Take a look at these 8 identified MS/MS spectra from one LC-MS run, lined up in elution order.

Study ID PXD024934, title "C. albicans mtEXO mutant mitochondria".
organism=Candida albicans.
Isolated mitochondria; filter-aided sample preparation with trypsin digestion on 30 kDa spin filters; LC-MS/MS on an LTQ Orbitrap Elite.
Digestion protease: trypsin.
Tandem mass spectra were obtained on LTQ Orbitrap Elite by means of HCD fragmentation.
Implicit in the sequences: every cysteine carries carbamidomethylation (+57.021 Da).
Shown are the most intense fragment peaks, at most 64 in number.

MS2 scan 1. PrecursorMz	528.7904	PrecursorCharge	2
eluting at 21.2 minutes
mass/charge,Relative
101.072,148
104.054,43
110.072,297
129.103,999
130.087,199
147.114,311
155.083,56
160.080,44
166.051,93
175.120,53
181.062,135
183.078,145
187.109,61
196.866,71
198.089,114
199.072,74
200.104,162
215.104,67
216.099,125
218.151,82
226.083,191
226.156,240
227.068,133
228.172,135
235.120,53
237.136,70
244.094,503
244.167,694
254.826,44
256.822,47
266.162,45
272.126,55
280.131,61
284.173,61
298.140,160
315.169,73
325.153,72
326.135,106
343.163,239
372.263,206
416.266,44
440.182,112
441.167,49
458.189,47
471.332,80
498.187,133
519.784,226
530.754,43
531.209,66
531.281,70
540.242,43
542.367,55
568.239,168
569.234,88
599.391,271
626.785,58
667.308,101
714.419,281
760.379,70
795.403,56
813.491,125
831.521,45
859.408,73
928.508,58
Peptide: QDVDGAVKPK (prob. 0.99)
Mods: none
Calculated mass: 1055.5611 Da
Precursor mass error: +4.8 ppm
Intensity explained: 72%
Protein match: Arf3p (ARF3, A0A1D8PJ64)
Taxon: Candida albicans
What each peak is: 147.11 -> y1 +K, 244.17 -> y2 +P, 372.26 -> y3 +K, 471.33 -> y4 +V, 542.37 -> y5 +A, 599.39 -> y6 +G, 714.42 -> y7 +D, 813.49 -> y8 +V, 928.51 -> y9 +D, 244.09 -> b2 +QD, 343.16 -> b3 +V, 458.19 -> b4 +D, 129.10 -> y1-18, 130.09 -> y1-17, 226.16 -> y2-18, 226.08 -> b2-18, 227.07 -> b2-17, 325.15 -> b3-18, 326.14 -> b3-17, 440.18 -> b4-18, 441.17 -> b4-17, 498.19 -> b5-17, 568.24 -> b6-18, 667.31 -> b7-18, 795.40 -> b8-18, 101.07 -> a1, 216.10 -> a2, 315.17 -> a3, 519.78 -> parent-18^2+, 187.11 -> int(DV-28), 215.10 -> int(DV), 228.17 -> int(VK), 272.13 -> int(VDG)

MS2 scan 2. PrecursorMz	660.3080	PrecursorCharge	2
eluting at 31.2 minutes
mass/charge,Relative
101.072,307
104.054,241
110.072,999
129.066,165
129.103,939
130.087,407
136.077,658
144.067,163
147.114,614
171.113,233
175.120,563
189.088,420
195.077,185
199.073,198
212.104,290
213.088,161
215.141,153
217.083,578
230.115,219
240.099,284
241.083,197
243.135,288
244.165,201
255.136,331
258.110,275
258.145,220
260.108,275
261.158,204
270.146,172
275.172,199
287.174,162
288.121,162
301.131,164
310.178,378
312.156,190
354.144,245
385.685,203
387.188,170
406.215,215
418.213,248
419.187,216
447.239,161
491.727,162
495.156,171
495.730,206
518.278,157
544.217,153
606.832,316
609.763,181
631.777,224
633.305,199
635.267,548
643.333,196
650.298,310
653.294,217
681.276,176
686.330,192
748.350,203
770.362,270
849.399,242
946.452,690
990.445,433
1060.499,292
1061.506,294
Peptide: DTLGYHDAHYK (prob. 0.99)
Mods: none
Calculated mass: 1318.5942 Da
Precursor mass error: +5.5 ppm
Intensity explained: 39%
Protein match: Glycerol-1-phosphatase (RHR2, Q5A7M9)
Taxon: Candida albicans
What each peak is: 147.11 -> y1 +K, 310.18 -> y2 +Y, 447.24 -> y3 +H, 518.28 -> y4 +A, 633.31 -> y5 +D, 770.36 -> y6 +H, 385.69 -> y6^2+, 990.45 -> y8 +GY, 495.73 -> y8^2+, 217.08 -> b2 +DT, 387.19 -> b4 +LG, 129.10 -> y1-18, 130.09 -> y1-17, 199.07 -> b2-18, 312.16 -> b3-18, 189.09 -> a2, 110.07 -> immonium H, 136.08 -> immonium Y

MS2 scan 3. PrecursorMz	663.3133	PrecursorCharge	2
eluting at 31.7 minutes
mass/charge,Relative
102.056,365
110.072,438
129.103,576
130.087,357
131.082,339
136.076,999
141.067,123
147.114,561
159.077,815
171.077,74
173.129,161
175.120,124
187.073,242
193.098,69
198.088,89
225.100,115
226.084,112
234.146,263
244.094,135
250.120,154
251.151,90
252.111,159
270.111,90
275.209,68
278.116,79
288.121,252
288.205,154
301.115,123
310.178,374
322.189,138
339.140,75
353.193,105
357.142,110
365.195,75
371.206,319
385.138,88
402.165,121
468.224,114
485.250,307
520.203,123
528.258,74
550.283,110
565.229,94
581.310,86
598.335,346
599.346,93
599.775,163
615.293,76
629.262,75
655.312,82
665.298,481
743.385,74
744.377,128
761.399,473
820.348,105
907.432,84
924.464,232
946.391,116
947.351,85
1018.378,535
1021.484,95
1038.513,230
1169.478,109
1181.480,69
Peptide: TGENYYLNHSK (prob. 0.99)
Mods: none
Calculated mass: 1324.6048 Da
Precursor mass error: +5.5 ppm
Intensity explained: 72%
Protein match: Pantoate--beta-alanine ligase (PAN6, A0A1D8PS97)
Taxon: Candida albicans
What each peak is: 147.11 -> y1 +K, 234.15 -> y2 +S, 371.21 -> y3 +H, 485.25 -> y4 +N, 598.34 -> y5 +L, 761.40 -> y6 +Y, 924.46 -> y7 +Y, 1038.51 -> y8 +N, 159.08 -> b2 +TG, 288.12 -> b3 +E, 402.17 -> b4 +N, 565.23 -> b5 +Y, 129.10 -> y1-18, 130.09 -> y1-17, 353.19 -> y3-18, 468.22 -> y4-17, 581.31 -> y5-17, 743.39 -> y6-18, 744.38 -> y6-17, 907.43 -> y7-17, 1021.48 -> y8-17, 141.07 -> b2-18, 270.11 -> b3-18, 385.14 -> b4-17, 131.08 -> a2, 187.07 -> int(GE), 225.10 -> int(HS), 226.08 -> int(EN-18), 244.09 -> int(EN), 250.12 -> int(NY-28), 252.11 -> int(NH), 278.12 -> int(NY), 301.12 -> int(GEN), 339.14 -> int(NHS), 365.20 -> int(LNH), 528.26 -> int(YLNH), 102.06 -> immonium E, 110.07 -> immonium H, 136.08 -> immonium Y

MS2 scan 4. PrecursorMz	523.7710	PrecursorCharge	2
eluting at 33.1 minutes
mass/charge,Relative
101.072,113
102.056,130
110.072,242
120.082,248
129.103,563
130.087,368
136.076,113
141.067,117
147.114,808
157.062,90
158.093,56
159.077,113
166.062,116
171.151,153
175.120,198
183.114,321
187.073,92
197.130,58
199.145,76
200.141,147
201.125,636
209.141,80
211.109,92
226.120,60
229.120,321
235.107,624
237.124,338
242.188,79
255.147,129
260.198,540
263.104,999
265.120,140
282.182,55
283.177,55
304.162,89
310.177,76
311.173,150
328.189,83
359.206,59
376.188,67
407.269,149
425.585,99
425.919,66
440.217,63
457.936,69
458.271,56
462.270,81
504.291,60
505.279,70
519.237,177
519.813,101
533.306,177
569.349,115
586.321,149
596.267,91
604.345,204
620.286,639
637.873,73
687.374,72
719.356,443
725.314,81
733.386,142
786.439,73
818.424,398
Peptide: EVVVTCSPR (prob. 0.99)
Mods: only the fixed ones
Calculated mass: 1045.5226 Da
Precursor mass error: +4.6 ppm
Intensity explained: 28%
Protein match: Yim1p (YIM1, Q5AHE9)
Taxon: Candida albicans
What each peak is: 175.12 -> y1 +R, 359.21 -> y3 +SP, 519.24 -> y4 +C, 620.29 -> y5 +T, 719.36 -> y6 +V, 818.42 -> y7 +V, 229.12 -> b2 +EV, 328.19 -> b3 +V, 158.09 -> y1-17, 255.15 -> y2-17, 211.11 -> b2-18, 310.18 -> b3-18, 102.06 -> a1, 201.13 -> a2

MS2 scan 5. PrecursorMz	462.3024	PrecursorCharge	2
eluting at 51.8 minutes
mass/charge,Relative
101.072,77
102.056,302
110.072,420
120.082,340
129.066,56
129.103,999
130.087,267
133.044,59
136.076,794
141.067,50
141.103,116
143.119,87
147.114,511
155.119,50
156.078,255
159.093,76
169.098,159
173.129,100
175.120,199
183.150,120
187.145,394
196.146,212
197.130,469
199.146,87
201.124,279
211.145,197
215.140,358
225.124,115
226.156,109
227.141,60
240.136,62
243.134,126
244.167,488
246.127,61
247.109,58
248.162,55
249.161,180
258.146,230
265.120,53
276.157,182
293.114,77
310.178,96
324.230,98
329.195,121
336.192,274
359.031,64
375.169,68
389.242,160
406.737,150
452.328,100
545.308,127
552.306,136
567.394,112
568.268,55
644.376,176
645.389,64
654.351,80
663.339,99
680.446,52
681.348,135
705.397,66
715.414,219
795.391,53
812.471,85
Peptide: DIKPLIPK (prob. 0.85); anything else (prob. 0.15)
Mods: none
Calculated mass: 922.5852 Da
Precursor mass error: +5.5 ppm
Intensity explained: 27%
Protein match: Thioredoxin-like protein 1 (CAALFM_C101300WA, Q5A915)
Taxon: Candida albicans
What each peak is: 147.11 -> y1 +K, 244.17 -> y2 +P, 567.39 -> y5 +PLI, 680.45 -> b6, 389.24 -> b7^2+ +P, 129.10 -> y1-18, 130.09 -> y1-17, 226.16 -> y2-18, 227.14 -> y2-17, 452.33 -> y4-18, 201.12 -> a2

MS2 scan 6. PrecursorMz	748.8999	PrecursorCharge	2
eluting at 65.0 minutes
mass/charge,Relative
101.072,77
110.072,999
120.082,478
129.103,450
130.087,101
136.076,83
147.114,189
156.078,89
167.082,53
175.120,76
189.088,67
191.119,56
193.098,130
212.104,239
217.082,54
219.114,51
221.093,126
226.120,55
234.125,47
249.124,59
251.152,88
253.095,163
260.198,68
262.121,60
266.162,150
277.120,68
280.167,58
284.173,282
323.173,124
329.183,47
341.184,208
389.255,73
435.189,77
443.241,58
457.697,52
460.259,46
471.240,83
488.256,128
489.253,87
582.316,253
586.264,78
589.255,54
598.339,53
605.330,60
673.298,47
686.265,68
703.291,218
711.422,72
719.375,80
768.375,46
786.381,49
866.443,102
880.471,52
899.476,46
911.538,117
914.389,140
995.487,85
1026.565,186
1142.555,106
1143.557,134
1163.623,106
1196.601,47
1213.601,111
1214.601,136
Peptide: GYIHDSIINSLHK (prob. 0.99)
Mods: none
Calculated mass: 1495.7783 Da
Precursor mass error: +4.6 ppm
Intensity explained: 51%
Protein match: ATP-dependent RNA helicase MSS116, mitochondrial (MSS116, Q5APM7)
Taxon: Candida albicans
What each peak is: 147.11 -> y1 +K, 284.17 -> y2 +H, 598.34 -> y5 +NSL, 711.42 -> y6 +I, 911.54 -> y8 +SI, 1026.57 -> y9 +D, 1163.62 -> y10 +H, 582.32 -> y10^2+, 221.09 -> b2 +GY, 471.24 -> b4 +IH, 586.26 -> b5 +D, 673.30 -> b6 +S, 786.38 -> b7 +I, 899.48 -> b8 +I, 129.10 -> y1-18, 130.09 -> y1-17, 266.16 -> y2-18, 768.38 -> b7-18, 1196.60 -> b11-17, 193.10 -> a2, 443.24 -> a4, 251.15 -> int(IH), 253.10 -> int(HD), 110.07 -> immonium H, 136.08 -> immonium Y
Looks chimeric with: DTKEDNPNIAFEFNSENKK, 3+, precursor 747.36. Ions: 217.08 -> b2, 389.26 -> y3, 605.33 -> y5, 703.29 -> b6, 719.38 -> y6, 866.44 -> y7, 914.39 -> b8, 995.49 -> y8, 1142.56 -> y9

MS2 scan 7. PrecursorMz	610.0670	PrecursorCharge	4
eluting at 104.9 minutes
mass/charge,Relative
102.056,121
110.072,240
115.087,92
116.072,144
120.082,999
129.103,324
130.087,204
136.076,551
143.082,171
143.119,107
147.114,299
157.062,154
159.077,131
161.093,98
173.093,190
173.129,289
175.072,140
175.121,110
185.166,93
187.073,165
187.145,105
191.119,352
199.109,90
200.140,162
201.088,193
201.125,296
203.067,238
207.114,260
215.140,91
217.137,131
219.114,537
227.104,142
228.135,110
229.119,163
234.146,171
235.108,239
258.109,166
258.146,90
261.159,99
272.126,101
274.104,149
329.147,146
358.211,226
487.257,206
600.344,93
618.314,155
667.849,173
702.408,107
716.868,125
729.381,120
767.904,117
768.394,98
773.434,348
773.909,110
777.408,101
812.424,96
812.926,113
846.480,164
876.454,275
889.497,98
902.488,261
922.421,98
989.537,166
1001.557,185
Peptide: STTTNIDAVSIVSILHNHANDSK (prob. 0.90)
Mods: none
Calculated mass: 2436.2245 Da
Precursor mass error: +5.9 ppm
Intensity explained: 16%
Protein match: ADP-ribose diphosphatase (YSA1, Q5ADP5)
Taxon: Candida albicans
What each peak is: 147.11 -> y1 +K, 234.15 -> y2 +S, 922.42 -> y8, 667.85 -> y12^2+, 767.90 -> y14^2+ +SI, 618.31 -> b6, 129.10 -> y1-18, 130.09 -> y1-17, 272.13 -> b3-18, 161.09 -> a2, 110.07 -> immonium H

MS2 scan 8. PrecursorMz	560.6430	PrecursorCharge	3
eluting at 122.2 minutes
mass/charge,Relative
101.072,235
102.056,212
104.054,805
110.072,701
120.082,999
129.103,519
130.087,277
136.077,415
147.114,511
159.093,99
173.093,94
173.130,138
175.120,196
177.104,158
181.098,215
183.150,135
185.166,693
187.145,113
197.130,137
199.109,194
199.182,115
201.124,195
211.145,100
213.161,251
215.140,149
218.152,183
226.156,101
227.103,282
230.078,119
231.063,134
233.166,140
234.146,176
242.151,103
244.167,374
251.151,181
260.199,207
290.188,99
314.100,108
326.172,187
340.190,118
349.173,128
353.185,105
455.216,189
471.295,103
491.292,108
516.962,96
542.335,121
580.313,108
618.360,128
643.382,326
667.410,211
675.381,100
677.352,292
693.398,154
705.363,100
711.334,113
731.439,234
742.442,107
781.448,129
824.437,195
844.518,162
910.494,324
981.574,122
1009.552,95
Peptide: MPELDLHLTEIQLK (prob. 0.90)
Mods: none
Calculated mass: 1678.8964 Da
Precursor mass error: +6.4 ppm
Intensity explained: 33%
Protein match: Vacuolar protein sorting-associated protein (VPS13, A0A1D8PMH5)
Taxon: Candida albicans
What each peak is: 147.11 -> y1 +K, 260.20 -> y2 +L, 731.44 -> y6, 844.52 -> y7 +L, 981.57 -> y8 +H, 491.29 -> y8^2+, 516.96 -> y13^3+, 129.10 -> y1-18, 130.09 -> y1-17, 340.19 -> int(PEL), 455.22 -> int(PELD), 705.36 -> int(PELDLH), 101.07 -> immonium Q, 102.06 -> immonium E, 104.05 -> immonium M, 110.07 -> immonium H
Looks chimeric with: LLHESLMLVTALNPK, 3+, precursor 560.33. Ions: 244.17 -> y2, 471.30 -> y4, 542.34 -> y5, 580.31 -> b5, 643.38 -> y6, 693.40 -> b6, 824.44 -> b7